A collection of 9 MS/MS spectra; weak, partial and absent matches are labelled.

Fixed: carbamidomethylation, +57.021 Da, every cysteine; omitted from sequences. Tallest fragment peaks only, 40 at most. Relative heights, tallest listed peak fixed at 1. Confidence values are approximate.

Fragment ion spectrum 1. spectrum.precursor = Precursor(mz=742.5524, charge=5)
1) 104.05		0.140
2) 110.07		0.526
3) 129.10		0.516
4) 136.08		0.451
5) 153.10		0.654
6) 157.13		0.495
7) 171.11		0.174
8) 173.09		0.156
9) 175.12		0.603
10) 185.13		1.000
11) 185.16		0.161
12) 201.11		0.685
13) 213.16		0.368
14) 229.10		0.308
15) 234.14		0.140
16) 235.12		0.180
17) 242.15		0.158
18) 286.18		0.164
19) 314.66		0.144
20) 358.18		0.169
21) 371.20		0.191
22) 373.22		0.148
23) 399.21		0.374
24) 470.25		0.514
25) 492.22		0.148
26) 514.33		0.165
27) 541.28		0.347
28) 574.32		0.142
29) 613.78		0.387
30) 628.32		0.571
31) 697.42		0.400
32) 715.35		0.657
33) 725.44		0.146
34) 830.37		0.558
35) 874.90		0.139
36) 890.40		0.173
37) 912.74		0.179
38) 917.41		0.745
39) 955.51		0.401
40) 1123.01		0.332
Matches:
1) LATPMGSTTIPHEQPAGRPGAQGYSASGASDSSAAHSR (prob. 0.90)
Modifications: none
Monoisotopic mass: 3707.7346 Da
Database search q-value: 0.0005
Ions assigned:
ion	m/z
b2	185.13
y9	917.41
int. PM-CO	201.11
y7	715.35
y1	175.12
y6	628.32
y8	830.37
Imm-H	110.07
y4	470.25
a2	157.13
Imm-Y	136.08
y3	399.21
y5	541.28
y24 2+	1123.01
int. PM	229.10
int. PH	235.12
y28 3+	912.74
y7 2+	358.18
b3	286.18
int. AT	173.09
int. PHEQ	492.22
y6 2+	314.66
Imm-M	104.05

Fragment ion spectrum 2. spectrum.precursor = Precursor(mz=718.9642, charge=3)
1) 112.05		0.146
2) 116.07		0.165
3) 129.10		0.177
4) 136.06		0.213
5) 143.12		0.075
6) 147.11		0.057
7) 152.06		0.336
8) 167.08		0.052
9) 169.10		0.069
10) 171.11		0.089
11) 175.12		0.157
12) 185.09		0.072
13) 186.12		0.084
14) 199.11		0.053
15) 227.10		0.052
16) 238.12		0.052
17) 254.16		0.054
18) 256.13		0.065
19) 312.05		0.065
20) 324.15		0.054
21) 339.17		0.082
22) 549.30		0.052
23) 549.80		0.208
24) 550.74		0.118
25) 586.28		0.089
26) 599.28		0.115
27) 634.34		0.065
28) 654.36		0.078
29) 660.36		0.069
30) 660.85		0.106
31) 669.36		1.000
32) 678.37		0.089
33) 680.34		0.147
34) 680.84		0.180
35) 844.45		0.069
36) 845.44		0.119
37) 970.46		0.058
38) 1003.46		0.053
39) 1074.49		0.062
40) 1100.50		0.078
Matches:
1) VANGDGPCAPPEYGRETTS[Phospho]P (prob. 0.35)
2) VANGDGPCAPPEY[Phospho]GRETTSP (prob. 0.10)
3) VANGDGPCAPPEYGRET[Phospho]TSP (prob. 0.05)
4) VANGDGPCAPPEYGRETT[Phospho]SP (prob. 0.05)
5) other (prob. 0.45)
The peaks do not settle the modification site.
Ions assigned (first sequence):
ion	m/z
y1	116.07
b2	171.11
a2	143.12
y2-H3PO4	185.09

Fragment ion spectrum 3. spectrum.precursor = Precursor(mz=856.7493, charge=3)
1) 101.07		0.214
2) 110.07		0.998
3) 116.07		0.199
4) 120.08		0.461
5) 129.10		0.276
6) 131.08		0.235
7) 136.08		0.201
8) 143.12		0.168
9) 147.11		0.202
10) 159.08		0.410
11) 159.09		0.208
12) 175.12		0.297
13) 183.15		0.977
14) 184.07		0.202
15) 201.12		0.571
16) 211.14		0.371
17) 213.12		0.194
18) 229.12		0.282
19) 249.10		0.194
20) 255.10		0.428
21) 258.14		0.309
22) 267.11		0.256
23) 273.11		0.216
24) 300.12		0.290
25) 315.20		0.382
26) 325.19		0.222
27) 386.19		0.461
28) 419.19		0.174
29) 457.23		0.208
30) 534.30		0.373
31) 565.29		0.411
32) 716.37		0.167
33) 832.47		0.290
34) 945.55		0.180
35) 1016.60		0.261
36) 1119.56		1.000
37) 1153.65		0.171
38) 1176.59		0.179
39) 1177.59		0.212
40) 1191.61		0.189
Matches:
1) SAVESSPSDFGVDVSGFALYTHPAK (prob. 0.90)
Modifications: none
Monoisotopic mass: 2567.2180 Da
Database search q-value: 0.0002
Ions assigned:
ion	m/z
Imm-H	110.07
y2-NH3	201.12
Imm-F	120.08
b2	159.08
y3	315.20
b3	258.14
int. PSD	300.12
y1-H2O	129.10
a2	131.08
y1	147.11
Imm-Y	136.08
y11	1191.61
int. DFGV	419.19
y6	716.37

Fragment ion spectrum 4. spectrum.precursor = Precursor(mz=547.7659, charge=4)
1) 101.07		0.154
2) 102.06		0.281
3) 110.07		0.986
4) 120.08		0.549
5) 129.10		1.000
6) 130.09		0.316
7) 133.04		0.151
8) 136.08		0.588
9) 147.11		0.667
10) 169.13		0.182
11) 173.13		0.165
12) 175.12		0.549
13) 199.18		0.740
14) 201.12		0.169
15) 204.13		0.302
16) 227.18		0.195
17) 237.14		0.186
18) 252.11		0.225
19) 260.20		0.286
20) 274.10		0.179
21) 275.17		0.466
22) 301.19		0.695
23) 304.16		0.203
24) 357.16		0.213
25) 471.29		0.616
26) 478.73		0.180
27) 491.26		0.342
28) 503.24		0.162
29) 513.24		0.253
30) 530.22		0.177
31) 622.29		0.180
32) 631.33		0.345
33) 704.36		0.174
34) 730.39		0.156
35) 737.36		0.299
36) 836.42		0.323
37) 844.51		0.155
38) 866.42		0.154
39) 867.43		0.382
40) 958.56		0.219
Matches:
1) VHEHPDLQSASEGAVCPVAGK (prob. 0.90)
Modifications: only the fixed ones
Monoisotopic mass: 2187.0379 Da
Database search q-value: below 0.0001
Ions assigned:
ion	m/z
y1-H2O	129.10
Imm-H	110.07
y1	147.11
y5	471.29
y3	275.17
y6	631.33
y1-NH3	130.09
y2	204.13
Imm-E	102.06
b9-H2O 2+	513.24
int. VCP	357.16
b2	237.14
b8 2+	478.73
int. SEG	274.10
b4	503.24
y7	730.39
Imm-Q	101.07
Imm-C(cam)	133.04

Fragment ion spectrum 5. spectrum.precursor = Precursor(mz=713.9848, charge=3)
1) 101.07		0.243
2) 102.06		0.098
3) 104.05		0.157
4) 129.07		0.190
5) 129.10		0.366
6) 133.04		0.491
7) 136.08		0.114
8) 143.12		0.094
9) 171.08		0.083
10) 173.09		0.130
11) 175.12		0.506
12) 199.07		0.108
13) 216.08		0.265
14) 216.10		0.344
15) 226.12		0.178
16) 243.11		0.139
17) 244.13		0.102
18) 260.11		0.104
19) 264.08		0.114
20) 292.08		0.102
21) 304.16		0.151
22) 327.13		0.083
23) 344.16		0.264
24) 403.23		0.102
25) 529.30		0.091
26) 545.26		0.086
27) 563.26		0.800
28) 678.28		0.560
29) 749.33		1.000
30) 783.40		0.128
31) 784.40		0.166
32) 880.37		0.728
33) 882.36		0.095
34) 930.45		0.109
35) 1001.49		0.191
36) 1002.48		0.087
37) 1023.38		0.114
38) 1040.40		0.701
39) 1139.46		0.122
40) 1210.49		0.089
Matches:
1) TNQLDKTEAVCMADCVER (prob. 0.99)
Modifications: only the fixed ones
Monoisotopic mass: 2138.9395 Da
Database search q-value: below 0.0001
Ions assigned:
ion	m/z
y6	749.33
y4	563.26
y7	880.37
y8	1040.40
y5	678.28
y1	175.12
Imm-C(cam)	133.04
b2	216.10
b3	344.16
Imm-Q	101.07
b9	1001.49
Imm-M	104.05
y2	304.16
int. NQ	243.11
b7-H2O	783.40
y9	1139.46
int. CM-CO	264.08
y8-NH3	1023.38
b8	930.45
b2-NH3	199.07
int. VC	260.11
int. CM	292.08
int. DK	244.13
y3	403.23
Imm-E	102.06
y4-H2O	545.26
b3-NH3	327.13

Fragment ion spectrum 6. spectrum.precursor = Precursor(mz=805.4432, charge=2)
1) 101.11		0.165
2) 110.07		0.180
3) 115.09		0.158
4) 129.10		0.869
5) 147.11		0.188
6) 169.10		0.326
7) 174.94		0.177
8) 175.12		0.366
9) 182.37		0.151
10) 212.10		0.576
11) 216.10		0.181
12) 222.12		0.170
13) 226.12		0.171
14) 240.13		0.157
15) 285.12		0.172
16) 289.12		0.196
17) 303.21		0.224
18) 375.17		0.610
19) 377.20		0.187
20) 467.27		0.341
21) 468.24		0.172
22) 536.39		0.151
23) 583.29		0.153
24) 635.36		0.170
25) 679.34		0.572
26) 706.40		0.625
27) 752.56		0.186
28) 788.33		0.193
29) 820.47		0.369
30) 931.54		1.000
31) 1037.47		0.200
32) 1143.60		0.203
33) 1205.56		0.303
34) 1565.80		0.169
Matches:
1) VGPGRPAAPKPNYASK (prob. 0.90)
Modifications: none
Monoisotopic mass: 1608.8736 Da
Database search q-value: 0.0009
Ions assigned:
ion	m/z
b10	931.54
a2	129.10
b8	706.40
int. PNY	375.17
int. PN	212.10
y6	679.34
b5	467.27
int. PA	169.10
y11	1143.60
y1	147.11
y4	468.24
b7	635.36
int. PAA	240.13

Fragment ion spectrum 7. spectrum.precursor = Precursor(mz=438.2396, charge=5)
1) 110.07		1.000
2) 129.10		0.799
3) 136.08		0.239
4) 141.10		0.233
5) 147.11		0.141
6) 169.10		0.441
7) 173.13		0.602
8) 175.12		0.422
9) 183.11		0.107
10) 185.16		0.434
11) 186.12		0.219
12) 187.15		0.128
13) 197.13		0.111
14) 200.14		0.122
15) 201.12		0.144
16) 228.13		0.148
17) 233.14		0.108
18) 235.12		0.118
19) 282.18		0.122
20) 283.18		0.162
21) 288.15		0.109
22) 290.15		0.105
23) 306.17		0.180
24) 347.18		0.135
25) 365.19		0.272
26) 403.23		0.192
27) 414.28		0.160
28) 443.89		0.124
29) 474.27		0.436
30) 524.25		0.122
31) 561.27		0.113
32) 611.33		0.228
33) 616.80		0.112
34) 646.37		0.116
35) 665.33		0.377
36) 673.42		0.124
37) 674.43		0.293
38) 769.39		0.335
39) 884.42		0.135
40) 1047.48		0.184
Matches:
1) VINLHPALPGKYDGTHAIDR (prob. 0.99)
Modifications: none
Monoisotopic mass: 2186.1596 Da
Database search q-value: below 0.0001
Ions assigned:
ion	m/z
Imm-H	110.07
int. PA	169.10
y4	474.27
a2	185.16
y1	175.12
y12 2+	665.33
y7	769.39
int. NLH	365.19
Imm-Y	136.08
int. PA-CO	141.10
y5	611.33
int. GK	186.12
y3	403.23
y9	1047.48
y5 2+	306.17
int. PGK	283.18
int. IN	228.13
y8	884.42
y12 3+	443.89
int. PAL	282.18
y9 2+	524.25
int. IN-CO	200.14
int. HP	235.12
int. PGKYD	561.27
y11 2+	616.80
y2	290.15

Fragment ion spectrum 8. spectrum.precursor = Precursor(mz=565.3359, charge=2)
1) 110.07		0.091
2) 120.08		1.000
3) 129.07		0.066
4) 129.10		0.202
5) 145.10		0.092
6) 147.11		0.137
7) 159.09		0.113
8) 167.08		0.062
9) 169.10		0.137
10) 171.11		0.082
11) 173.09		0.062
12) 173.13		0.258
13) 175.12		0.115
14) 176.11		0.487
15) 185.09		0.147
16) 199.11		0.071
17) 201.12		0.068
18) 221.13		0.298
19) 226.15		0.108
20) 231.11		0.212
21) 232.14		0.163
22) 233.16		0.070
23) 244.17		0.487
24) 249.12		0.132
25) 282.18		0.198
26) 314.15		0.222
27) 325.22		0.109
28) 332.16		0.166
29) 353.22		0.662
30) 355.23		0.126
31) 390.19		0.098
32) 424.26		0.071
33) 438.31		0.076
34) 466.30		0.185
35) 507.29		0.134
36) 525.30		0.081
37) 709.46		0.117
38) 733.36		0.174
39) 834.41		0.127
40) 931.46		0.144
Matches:
1) FTTAPALAIPK (prob. 0.90)
Modifications: none
Monoisotopic mass: 1128.6543 Da
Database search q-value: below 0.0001
Ions assigned:
ion	m/z
Imm-F	120.08
int. APAL	353.22
y2	244.17
a2	221.13
b2-H2O	231.11
y1-H2O	129.10
int. PAL	282.18
int. PALAI	466.30
b3-H2O	332.16
y1	147.11
b2	249.12
y7 2+	355.23
y7	709.46
y2-H2O	226.15

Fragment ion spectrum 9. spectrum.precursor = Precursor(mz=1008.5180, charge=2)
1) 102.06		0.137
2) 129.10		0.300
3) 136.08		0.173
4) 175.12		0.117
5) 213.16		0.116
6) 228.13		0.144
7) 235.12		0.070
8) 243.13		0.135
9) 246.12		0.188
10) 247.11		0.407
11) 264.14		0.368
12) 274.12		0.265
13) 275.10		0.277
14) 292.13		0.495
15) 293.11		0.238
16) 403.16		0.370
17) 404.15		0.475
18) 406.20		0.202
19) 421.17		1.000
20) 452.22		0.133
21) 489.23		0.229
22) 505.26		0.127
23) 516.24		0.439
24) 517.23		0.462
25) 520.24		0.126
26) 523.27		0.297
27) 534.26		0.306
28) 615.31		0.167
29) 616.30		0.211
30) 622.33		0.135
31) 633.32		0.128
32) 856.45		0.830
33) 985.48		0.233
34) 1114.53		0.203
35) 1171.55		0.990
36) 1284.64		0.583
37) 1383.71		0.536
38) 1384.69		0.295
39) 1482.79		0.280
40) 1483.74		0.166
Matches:
1) QYEIVVIGEEPHVAYNR (prob. 0.99)
Modifications: none
Monoisotopic mass: 2015.0112 Da
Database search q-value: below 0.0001
Ions assigned:
ion	m/z
b3	421.17
y10	1171.55
y7	856.45
y11	1284.64
y12	1383.71
b2	292.13
b3-NH3	404.15
b4-NH3	517.23
b4-H2O	516.24
b3-H2O	403.16
a2	264.14
b4	534.26
y4	523.27
y13	1482.79
b2-NH3	275.10
b2-H2O	274.12
int. YE	293.11
y8	985.48
b5-NH3	616.30
y9	1114.53
int. YEI	406.20
Imm-Y	136.08
b5-H2O	615.31
Imm-E	102.06
y5	622.33
int. EI	243.13
y3	452.22
b5	633.32
int. YEIV	505.26
y1	175.12
int. IV	213.16
int. PH	235.12

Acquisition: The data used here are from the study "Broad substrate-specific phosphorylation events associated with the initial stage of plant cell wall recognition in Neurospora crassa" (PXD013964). Origin (species): Neurospora crassa. The digestion used trypsin. Instrument for these spectra: Q Exactive.